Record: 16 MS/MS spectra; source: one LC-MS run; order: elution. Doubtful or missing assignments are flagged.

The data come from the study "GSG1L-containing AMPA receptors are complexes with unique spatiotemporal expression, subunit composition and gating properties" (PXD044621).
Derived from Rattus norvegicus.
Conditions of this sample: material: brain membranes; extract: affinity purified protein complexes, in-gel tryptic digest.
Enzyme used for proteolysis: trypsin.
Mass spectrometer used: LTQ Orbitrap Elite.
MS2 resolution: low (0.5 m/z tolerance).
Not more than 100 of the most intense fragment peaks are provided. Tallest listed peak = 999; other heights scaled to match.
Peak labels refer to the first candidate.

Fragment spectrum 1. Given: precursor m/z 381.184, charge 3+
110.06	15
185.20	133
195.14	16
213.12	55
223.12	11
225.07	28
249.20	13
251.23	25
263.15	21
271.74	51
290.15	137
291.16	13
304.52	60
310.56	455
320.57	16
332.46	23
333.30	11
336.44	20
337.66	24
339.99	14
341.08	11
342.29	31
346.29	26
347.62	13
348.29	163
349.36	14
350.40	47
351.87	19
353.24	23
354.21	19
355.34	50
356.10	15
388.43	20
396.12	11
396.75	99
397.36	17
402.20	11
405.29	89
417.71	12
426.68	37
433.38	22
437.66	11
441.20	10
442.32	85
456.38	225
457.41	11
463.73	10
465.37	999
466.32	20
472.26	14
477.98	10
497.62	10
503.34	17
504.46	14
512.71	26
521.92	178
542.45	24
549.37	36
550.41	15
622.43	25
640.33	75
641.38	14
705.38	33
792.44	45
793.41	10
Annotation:
290.15 → y2
405.29 → y3
542.45 → y4
271.74 → y4++
705.38 → y5
353.24 → y5++
792.44 → y6
396.75 → y6++
465.37 → y7++
310.56 → y7+++
521.92 → y8++
348.29 → y8+++
213.12 → b2
350.40 → b3
456.38 → y7-H2O++
185.20 → a2
793.41 → y6 isotope
Rank 1: VLHSYHDS[Formyl]R
Estimated probability: 90%
Modified residues: formylation on S8; Elemental formula: C49H72N16O16; Calculated monoisotopic mass: 1140.5312 Da; Cleavages seen: 7 of 8; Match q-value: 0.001; Order not shown by the fragments: S8-R9

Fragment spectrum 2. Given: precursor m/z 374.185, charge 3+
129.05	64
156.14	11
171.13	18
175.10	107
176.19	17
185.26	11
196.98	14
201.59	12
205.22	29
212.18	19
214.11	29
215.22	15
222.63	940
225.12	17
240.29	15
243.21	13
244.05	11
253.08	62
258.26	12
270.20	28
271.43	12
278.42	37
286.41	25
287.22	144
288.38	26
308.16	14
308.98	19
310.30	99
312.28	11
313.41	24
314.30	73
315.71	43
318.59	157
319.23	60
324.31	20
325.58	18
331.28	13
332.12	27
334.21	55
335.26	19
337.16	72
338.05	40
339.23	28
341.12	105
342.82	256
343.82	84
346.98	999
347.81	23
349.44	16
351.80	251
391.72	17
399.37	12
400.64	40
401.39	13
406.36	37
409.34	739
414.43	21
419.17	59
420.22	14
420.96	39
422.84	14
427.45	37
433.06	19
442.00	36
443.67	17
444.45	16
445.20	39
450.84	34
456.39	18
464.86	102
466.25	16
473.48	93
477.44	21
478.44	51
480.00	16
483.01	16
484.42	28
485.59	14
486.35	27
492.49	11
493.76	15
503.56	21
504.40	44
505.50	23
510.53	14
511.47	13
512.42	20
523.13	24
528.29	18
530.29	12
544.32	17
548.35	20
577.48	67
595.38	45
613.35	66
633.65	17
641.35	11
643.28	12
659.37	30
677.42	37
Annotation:
175.10 → y1
222.63 → y3++
287.22 → y4++
351.80 → y5++
409.34 → y6++
473.48 → y7++
419.17 → b3
548.35 → b4
342.82 → y5-H2O++
464.86 → b7-H2O++ or y7-NH3++
420.22 → b3 isotope
Rank 1: [Formyl]-M[Oxidation]KDEELRR
Estimated probability: 90%
Modified residues: formylation on the N-terminus and oxidation on M1; Elemental formula: C44H77N15O17S; Calculated monoisotopic mass: 1119.5343 Da; Cleavages seen: 6 of 7; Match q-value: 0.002; Order not shown by the fragments: L6-R7

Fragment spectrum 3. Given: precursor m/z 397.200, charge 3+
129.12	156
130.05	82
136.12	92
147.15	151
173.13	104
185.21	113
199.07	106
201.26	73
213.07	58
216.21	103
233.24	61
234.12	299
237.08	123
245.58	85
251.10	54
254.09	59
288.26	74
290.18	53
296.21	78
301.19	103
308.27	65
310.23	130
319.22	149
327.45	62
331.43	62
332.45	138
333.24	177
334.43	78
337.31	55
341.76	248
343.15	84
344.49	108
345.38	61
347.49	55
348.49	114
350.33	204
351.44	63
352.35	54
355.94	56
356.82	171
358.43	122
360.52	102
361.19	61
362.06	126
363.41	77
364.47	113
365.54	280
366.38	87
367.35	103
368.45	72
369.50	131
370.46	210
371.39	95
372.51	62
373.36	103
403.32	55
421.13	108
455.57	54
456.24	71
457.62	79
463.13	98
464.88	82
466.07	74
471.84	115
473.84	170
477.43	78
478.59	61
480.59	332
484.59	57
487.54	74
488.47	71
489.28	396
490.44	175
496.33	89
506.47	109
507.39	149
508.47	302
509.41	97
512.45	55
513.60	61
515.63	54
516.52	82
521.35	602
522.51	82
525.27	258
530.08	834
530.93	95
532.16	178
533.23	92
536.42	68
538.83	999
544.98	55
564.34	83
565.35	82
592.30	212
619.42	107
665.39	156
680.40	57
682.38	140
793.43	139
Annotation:
147.15 → y1
234.12 → y2
525.27 → y4
489.28 → y8++
538.83 → y9++
350.33 → b3
536.42 → b5
665.39 → b6
793.43 → b7
129.12 → y1-H2O
216.21 → y2-H2O
403.32 → b4-H2O
185.21 → a2
136.12 → imm(Y)
351.44 → b3 isotope
Rank 1: LVHAS[Formyl]EQYSK
Estimated probability: 75%

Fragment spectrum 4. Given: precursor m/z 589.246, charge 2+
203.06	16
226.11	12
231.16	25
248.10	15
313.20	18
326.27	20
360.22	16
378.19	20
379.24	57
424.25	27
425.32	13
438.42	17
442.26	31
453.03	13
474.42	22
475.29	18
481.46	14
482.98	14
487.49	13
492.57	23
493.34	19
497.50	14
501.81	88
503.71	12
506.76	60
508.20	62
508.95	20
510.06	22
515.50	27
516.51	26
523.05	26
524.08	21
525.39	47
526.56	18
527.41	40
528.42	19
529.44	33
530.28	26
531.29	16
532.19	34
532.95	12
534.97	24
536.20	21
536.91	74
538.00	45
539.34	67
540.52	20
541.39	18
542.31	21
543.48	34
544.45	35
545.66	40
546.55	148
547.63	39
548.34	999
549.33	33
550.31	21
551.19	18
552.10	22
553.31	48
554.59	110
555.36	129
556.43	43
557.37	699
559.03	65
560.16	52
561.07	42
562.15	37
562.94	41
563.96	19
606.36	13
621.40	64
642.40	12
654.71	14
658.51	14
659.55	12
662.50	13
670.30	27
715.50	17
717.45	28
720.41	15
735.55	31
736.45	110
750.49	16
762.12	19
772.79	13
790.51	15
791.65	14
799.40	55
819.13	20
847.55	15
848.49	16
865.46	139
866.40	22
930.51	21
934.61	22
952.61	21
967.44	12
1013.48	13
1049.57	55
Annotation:
379.24 → y3
621.40 → y5
736.45 → y6
865.46 → y7
501.81 → y8++
442.26 → b3
557.37 → b4
670.30 → b5
799.40 → b6
930.51 → b7
231.16 → y2-NH3
866.40 → y7 isotope
Rank 1: [Formyl]-M[Oxidation]HEDIEMTK
Estimated probability: 85%
Modified residues: formylation on the N-terminus and oxidation on M1; Elemental formula: C47H76N12O19S2; Calculated monoisotopic mass: 1176.4791 Da; Cleavages seen: 7 of 8; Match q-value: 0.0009; Order not shown by the fragments: T8-K9

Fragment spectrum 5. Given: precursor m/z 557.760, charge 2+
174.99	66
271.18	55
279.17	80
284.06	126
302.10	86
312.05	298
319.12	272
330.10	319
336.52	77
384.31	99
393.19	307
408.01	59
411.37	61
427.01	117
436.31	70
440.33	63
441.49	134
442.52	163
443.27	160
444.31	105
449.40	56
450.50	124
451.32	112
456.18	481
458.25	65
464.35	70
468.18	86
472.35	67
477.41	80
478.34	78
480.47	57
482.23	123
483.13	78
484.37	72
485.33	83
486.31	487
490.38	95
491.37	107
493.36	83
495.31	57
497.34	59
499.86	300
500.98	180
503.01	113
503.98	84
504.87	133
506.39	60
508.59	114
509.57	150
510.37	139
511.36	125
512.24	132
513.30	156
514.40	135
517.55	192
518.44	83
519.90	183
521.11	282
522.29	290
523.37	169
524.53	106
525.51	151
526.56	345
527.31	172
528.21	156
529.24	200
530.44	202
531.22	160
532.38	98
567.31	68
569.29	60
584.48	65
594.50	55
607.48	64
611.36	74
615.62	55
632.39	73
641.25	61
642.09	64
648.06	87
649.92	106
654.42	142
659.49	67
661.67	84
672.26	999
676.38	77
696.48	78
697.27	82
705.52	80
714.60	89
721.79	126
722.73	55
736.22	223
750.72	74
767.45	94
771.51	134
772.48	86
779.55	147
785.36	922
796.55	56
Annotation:
174.99 → y1
319.12 → y3
456.18 → y4
672.26 → y6
785.36 → y7
393.19 → y7++
486.31 → y9++
330.10 → b3
443.27 → b4
312.05 → b3-H2O
641.25 → b6-H2O
302.10 → a3 or y3-NH3
Rank 1: [Formyl]-DSVLDTHGSR
Estimated probability: 85%
Modified residues: formylation on the N-terminus; Elemental formula: C44H71N15O19; Calculated monoisotopic mass: 1113.5051 Da; Cleavages seen: 6 of 9; Order not shown by the fragments: S2-V3, D5-T6, G8-S9

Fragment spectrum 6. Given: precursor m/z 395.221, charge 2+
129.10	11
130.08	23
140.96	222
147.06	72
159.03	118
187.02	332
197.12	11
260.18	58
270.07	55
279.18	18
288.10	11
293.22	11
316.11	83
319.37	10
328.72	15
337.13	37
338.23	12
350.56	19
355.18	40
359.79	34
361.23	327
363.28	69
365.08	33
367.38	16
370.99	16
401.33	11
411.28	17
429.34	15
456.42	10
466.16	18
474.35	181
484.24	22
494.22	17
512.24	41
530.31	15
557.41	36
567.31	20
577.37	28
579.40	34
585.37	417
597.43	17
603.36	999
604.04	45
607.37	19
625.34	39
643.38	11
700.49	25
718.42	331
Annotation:
147.06 → y1
260.18 → y2
361.23 → y3
474.35 → y4
603.36 → y5
718.42 → y6
359.79 → y6++
187.02 → b2
316.11 → b3
130.08 → y1-NH3
700.49 → y6-H2O
512.24 → b5-H2O
625.34 → b6-H2O
159.03 → a2
Rank 1: ADT[Formyl]LTLK
Estimated probability: 90%
Modified residues: formylation on T3; Elemental formula: C34H60N8O13; Calculated monoisotopic mass: 788.4280 Da; Cleavages seen: 6 of 6; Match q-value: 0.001; Order not shown by the fragments: none

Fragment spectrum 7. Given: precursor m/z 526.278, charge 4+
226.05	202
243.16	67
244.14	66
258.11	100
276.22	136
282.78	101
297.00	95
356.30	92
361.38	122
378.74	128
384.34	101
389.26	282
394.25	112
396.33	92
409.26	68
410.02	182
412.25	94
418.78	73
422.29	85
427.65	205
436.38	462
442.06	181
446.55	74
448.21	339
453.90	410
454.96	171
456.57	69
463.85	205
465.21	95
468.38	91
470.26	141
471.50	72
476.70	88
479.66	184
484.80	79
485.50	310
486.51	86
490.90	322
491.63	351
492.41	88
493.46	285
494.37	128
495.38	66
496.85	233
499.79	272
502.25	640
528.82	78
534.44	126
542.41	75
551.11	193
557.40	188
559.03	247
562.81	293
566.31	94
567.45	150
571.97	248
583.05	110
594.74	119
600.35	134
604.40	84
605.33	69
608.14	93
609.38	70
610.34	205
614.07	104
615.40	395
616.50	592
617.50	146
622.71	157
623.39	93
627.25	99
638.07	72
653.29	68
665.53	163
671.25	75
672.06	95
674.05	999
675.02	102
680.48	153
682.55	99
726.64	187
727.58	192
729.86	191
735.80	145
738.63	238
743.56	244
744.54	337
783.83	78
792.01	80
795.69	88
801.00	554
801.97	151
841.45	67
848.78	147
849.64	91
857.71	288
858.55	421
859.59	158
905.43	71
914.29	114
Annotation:
615.40 → y5
743.56 → y6
551.11 → y9++
384.34 → b4
502.25 → b10++
744.54 → b14++
566.31 → b6-H2O
Rank 1: ALAQISAAFEDLEQALQQR
Estimated probability: 55%

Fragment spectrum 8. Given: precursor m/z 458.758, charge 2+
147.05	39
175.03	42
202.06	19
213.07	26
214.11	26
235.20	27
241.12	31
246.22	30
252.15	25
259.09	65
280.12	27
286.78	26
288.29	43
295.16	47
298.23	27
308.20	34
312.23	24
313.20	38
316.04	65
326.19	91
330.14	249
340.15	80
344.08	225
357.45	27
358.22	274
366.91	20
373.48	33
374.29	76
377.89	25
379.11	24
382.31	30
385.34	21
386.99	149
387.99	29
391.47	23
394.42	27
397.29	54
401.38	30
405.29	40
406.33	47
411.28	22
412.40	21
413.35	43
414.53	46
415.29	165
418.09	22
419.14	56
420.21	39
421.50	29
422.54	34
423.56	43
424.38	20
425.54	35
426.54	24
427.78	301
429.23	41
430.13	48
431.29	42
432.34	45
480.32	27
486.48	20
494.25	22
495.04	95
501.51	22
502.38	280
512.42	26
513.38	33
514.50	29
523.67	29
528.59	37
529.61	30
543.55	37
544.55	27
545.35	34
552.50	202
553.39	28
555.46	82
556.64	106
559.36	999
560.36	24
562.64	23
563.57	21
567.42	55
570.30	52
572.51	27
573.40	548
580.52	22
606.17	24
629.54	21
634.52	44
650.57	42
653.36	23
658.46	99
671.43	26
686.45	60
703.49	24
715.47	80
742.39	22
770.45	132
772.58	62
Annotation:
246.22 → y2
374.29 → y3
502.38 → y4
573.40 → y5
686.45 → y6
415.29 → b4
671.43 → b6
770.45 → b7
326.19 → b3-H2O
397.29 → b4-H2O
653.36 → b6-H2O
344.08 → b3 or y6++
Rank 1: [Formyl]-TTIAQQVK
Estimated probability: 85%
Modified residues: formylation on the N-terminus; Elemental formula: C39H69N11O14; Calculated monoisotopic mass: 915.5025 Da; Cleavages seen: 6 of 7; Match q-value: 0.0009; Order not shown by the fragments: T1-T2

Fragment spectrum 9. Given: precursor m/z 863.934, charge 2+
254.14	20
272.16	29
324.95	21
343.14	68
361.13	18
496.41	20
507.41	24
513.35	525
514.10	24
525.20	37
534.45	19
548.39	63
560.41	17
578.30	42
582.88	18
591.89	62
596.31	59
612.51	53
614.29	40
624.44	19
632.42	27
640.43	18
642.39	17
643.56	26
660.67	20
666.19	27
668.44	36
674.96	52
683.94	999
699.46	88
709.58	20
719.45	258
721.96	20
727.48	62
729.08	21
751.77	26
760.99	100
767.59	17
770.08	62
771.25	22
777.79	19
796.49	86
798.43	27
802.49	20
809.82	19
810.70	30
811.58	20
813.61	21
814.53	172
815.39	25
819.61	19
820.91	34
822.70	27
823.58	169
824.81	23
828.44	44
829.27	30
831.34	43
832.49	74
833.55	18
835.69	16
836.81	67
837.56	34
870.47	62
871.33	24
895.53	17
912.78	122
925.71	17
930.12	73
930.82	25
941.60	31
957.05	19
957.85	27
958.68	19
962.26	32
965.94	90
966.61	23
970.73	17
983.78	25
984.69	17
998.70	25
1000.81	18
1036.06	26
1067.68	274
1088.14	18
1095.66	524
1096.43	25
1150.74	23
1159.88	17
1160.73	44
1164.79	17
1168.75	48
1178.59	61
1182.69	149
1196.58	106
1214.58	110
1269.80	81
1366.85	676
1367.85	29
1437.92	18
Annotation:
513.35 → y4
612.51 → y5
727.48 → y6
941.60 → y8
998.70 → y9
1095.66 → y10
548.39 → y10++
1182.69 → y11
591.89 → y11++
1269.80 → y12
1366.85 → y13
683.94 → y13++
719.45 → y14++
770.08 → y15++
813.61 → y16++
632.42 → b7
1214.58 → b13
496.41 → y4-NH3
760.99 → y15-H2O++
272.16 → b3-H2O
343.14 → b4-H2O
614.29 → b7-H2O
1196.58 → b13-H2O
1367.85 → y13 isotope
Rank 1: TSTAPSSPGVDS[Formyl]VPLQR
Estimated probability: 35%
Alternatives: TSTAPSS[Formyl]PGVDSVPLQR - 5%

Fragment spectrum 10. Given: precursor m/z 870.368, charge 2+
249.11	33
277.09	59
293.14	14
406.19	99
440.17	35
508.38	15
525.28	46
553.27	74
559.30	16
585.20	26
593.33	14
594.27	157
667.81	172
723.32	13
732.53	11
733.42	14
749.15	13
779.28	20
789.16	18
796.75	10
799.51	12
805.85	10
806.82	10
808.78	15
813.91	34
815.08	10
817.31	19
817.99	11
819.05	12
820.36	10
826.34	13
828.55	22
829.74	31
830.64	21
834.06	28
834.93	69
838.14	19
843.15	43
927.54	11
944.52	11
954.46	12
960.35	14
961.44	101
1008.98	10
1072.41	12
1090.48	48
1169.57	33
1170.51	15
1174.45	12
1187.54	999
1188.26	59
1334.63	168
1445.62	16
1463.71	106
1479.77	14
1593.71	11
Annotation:
961.44 → y8
1090.48 → y9
1187.54 → y10
594.27 → y10++
1334.63 → y11
667.81 → y11++
1463.71 → y12
813.91 → y13++
277.09 → b2
406.19 → b3
553.27 → b4
1169.57 → y10-H2O
585.20 → y10-H2O++
249.11 → a2
525.28 → a4
Rank 1: IYEFPETD[Dehydrated]DEEENK
Estimated probability: 40%
Alternatives: IYEFPET[Dehydrated]DDEEENK - 20%; IYEFPETDD[Dehydrated]EEENK - 10%; IYEFPETDDEEE[Dehydrated]NK - 5%

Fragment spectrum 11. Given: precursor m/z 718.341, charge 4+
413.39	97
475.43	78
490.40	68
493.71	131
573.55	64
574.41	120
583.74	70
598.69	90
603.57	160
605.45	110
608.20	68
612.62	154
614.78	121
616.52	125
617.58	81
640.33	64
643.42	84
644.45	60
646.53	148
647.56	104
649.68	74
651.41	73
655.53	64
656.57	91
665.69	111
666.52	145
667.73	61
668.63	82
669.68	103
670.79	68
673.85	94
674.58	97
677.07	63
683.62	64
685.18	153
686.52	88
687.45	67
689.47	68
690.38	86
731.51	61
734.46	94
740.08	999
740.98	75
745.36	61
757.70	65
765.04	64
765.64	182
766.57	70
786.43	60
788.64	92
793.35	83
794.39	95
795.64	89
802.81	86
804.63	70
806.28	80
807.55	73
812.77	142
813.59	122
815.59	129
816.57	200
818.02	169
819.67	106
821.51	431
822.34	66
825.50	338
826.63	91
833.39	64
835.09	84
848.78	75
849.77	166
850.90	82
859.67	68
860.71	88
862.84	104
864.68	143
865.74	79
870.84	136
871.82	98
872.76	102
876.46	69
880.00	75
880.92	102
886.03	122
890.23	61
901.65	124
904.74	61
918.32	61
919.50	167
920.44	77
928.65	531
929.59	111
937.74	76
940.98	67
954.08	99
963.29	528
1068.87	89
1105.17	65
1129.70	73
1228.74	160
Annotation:
490.40 → y4
605.45 → y5
734.46 → y6
740.08 → y12++
821.51 → y13++
928.65 → y15++
643.42 → b6
901.65 → b9
1129.70 → b11
1228.74 → b12
937.74 → b17++
1068.87 → b19++
Rank 1: ITSDLLSNGIDVYPQKEFDEDAEDR at M+1
Estimated probability: 99%
Modified residues: none; Elemental formula: C123H189N31O48; Calculated monoisotopic mass: 2868.3301 Da; Cleavages seen: 10 of 24; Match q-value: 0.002; Order not shown by the fragments: I1-L6, S7-G9, P14-E17, F18-D19, A22-R25

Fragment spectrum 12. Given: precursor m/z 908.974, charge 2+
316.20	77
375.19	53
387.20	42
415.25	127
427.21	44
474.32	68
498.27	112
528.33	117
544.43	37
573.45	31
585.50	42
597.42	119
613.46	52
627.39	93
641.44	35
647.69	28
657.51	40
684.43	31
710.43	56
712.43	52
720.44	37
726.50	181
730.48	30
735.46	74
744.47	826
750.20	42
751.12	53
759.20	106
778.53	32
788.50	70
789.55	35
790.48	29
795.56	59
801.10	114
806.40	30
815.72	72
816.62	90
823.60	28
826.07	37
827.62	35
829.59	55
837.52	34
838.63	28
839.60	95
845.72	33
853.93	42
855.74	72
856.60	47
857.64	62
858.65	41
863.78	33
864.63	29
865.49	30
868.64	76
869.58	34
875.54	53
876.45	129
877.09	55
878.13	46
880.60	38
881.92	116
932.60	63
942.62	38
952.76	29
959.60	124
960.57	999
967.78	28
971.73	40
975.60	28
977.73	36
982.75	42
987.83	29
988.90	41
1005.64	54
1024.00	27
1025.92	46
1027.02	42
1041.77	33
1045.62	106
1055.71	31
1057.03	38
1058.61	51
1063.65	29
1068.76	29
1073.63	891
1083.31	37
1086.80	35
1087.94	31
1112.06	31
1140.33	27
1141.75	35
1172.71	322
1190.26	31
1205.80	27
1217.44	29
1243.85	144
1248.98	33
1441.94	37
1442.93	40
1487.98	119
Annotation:
375.19 → y3
474.32 → y4
573.45 → y5
788.50 → y7
960.57 → y9
1073.63 → y10
1172.71 → y11
1243.85 → y12
1487.98 → y14
801.10 → y15++
427.21 → b4
744.47 → b7
857.64 → b8
1442.93 → b14
657.51 → y6-NH3
942.62 → y9-H2O
1055.71 → y10-H2O
528.33 → y10-H2O++
627.39 → b6-H2O
726.50 → b7-H2O
839.60 → b8-H2O
829.59 → a8
789.55 → y7 isotope
858.65 → b8 isotope
Rank 1: ESIPFAVIGS[Formyl]NTVVEAR
Estimated probability: 40%
Alternatives: ESIPFAVIGSNT[Formyl]VVEAR - 30%

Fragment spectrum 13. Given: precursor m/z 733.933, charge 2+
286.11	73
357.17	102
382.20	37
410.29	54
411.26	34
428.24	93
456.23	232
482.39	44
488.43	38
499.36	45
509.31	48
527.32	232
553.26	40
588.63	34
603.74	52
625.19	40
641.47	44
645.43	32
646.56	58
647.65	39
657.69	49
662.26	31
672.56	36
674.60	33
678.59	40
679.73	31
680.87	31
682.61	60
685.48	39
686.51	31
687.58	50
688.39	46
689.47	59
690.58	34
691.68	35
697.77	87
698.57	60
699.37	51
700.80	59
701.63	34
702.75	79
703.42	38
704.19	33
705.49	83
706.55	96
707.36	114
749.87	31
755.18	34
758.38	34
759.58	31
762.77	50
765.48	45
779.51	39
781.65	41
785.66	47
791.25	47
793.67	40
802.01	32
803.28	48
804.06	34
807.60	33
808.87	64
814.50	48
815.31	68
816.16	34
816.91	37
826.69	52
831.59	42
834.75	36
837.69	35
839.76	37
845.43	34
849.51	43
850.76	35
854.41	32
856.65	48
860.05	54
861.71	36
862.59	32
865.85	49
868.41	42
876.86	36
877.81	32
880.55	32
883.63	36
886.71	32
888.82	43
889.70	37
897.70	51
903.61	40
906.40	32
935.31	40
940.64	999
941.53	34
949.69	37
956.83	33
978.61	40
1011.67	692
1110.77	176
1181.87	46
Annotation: -
Rank 1: no confident match

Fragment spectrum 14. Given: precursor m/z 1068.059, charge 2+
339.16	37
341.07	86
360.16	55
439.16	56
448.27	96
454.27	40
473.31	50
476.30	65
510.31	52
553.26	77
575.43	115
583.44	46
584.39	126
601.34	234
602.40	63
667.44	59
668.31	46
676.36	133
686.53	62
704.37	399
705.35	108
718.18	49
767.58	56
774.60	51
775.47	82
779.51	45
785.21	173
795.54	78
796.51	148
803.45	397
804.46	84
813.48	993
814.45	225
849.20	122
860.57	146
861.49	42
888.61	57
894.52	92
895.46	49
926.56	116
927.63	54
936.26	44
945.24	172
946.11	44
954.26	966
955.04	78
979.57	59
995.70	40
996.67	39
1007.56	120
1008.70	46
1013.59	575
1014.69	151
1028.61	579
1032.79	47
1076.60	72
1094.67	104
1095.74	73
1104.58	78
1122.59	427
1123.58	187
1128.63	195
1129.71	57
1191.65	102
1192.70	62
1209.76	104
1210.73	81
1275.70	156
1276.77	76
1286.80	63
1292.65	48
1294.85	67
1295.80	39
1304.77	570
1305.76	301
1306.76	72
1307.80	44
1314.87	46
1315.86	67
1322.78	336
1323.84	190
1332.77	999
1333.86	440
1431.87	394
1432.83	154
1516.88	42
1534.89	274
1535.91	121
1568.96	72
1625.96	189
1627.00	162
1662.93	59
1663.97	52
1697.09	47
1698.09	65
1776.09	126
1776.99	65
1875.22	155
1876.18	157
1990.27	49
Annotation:
360.16 → y3
473.31 → y4
601.34 → y5
813.48 → y7
926.56 → y8
1013.59 → y9
1128.63 → y10
1275.70 → y11
1332.77 → y12
1431.87 → y13
1568.96 → y14
785.21 → y14++
1625.96 → y15
849.20 → y16++
954.26 → y18++
439.16 → b4
510.31 → b5
704.37 → b7
803.45 → b8
860.57 → b9
1007.56 → b10
1122.59 → b11
1209.76 → b12
1322.78 → b13
1534.89 → b15
1662.93 → b16
583.44 → y5-H2O
584.39 → y5-NH3
795.54 → y7-H2O
796.51 → y7-NH3
945.24 → y18-H2O++
686.53 → b7-H2O
1104.58 → b11-H2O
1191.65 → b12-H2O
1304.77 → b13-H2O
1516.88 → b15-H2O
676.36 → a7
775.47 → a8
979.57 → a10
602.40 → y5 isotope
705.35 → b7 isotope
804.46 → b8 isotope
814.45 → y7 isotope
861.49 → b9 isotope
927.63 → y8 isotope
1008.70 → b10 isotope
1014.69 → y9 isotope
1123.58 → b11 isotope
1129.71 → y10 isotope
1192.70 → b12-H2O isotope
1210.73 → b12 isotope
1276.77 → y11 isotope
1305.76 → b13-H2O isotope
1323.84 → b13 isotope
1333.86 → y12 isotope
1432.83 → y13 isotope
1535.91 → b15 isotope
1627.00 → y15 isotope
1663.97 → b16 isotope
Rank 1: [Formyl]-TVPLAGHVGFDSLPDQLVNK
Estimated probability: 60%
Alternatives: T[Formyl]VPLAGHVGFDSLPDQLVNK - 25%

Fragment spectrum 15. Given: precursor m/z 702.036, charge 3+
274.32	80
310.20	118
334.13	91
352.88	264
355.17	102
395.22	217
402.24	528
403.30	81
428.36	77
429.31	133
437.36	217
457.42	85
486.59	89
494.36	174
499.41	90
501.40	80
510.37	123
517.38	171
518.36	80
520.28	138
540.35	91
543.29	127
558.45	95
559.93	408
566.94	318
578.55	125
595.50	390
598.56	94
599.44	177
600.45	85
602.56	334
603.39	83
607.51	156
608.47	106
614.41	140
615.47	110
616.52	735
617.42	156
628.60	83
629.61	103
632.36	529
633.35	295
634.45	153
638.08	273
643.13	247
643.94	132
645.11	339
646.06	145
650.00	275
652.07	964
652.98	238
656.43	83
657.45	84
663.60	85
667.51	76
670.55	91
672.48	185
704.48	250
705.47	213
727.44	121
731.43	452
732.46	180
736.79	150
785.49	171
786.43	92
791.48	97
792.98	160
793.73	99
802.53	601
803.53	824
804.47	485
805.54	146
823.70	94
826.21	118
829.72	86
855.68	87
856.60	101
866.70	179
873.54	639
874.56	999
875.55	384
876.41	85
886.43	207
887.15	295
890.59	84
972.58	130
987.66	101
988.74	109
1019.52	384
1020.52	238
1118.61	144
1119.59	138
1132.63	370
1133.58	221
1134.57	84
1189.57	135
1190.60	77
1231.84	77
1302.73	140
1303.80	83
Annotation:
402.24 → y3
517.38 → y4
632.36 → y5
731.43 → y6
802.53 → y7
873.54 → y8
972.58 → y9
543.29 → y10++
672.48 → y12++
792.98 → y14++
866.70 → y15++
520.28 → b4
1019.52 → b8
510.37 → b8++
1132.63 → b9
566.94 → b9++
1231.84 → b10
616.52 → b10++
1302.73 → b11
652.07 → b11++
614.41 → y5-H2O
428.36 → y8-H2O++
355.17 → b3-H2O
736.79 → y13++ or b13++
785.49 → y7-NH3 or b14-H2O++
403.30 → y3 isotope
518.36 → y4 isotope
732.46 → y6 isotope
1020.52 → b8 isotope
1133.58 → b9 isotope
1303.80 → b11 isotope
Rank 1: [Formyl]-ESQFLKEELVAAVDDVRK
Estimated probability: 50%
Alternatives: ES[Formyl]QFLKEELVAAVDDVRK - 30%

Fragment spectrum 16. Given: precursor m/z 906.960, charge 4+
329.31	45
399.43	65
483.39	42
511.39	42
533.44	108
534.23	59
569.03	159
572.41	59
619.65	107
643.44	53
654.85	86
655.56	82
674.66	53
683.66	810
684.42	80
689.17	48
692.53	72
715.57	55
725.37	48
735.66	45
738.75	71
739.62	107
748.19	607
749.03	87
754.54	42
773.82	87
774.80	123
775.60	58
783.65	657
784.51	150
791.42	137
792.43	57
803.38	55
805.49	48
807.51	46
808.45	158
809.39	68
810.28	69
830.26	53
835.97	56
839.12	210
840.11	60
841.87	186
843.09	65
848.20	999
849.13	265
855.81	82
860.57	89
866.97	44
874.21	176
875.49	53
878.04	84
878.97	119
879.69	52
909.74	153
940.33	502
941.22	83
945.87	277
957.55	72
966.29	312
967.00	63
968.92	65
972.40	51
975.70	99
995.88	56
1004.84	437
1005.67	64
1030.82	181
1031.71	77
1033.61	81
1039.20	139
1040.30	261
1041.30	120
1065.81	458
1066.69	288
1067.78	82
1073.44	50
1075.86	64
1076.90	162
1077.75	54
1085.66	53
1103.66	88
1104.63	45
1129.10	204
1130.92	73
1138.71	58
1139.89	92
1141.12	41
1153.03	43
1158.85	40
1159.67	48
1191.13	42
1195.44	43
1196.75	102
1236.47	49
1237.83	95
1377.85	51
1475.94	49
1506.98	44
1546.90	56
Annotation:
533.44 → y9++
569.03 → y10++
1237.83 → y11
619.65 → y11++
654.85 → y12++
683.66 → y13++
748.19 → y14++
783.65 → y15++
848.20 → y16++
940.33 → y18++
1004.84 → y19++
1040.30 → y20++
1139.89 → y22++
945.87 → y27+++
1039.20 → y29+++
1076.90 → y30+++
511.39 → b6
791.42 → b8
975.70 → b10
1103.66 → b11
1546.90 → b15
773.82 → b15++
874.21 → b17++
909.74 → b18++
966.29 → b19++
1030.82 → b20++
1065.81 → y9 or b21++
792.43 → b8 isotope
1104.63 → b11 isotope
Rank 1: VAAGVLC[Trioxidation]ELAQDKEAAEAIEAEGATAPLTELLHSR
Estimated probability: 85%
Modified residues: trioxidation on C7; Elemental formula: C153H254N42O57S; Calculated monoisotopic mass: 3623.7989 Da; Cleavages seen: 18 of 34; Order not shown by the fragments: V1-V5, C7-E8, L9-A10, D12-K13, E14-A15, P27-R35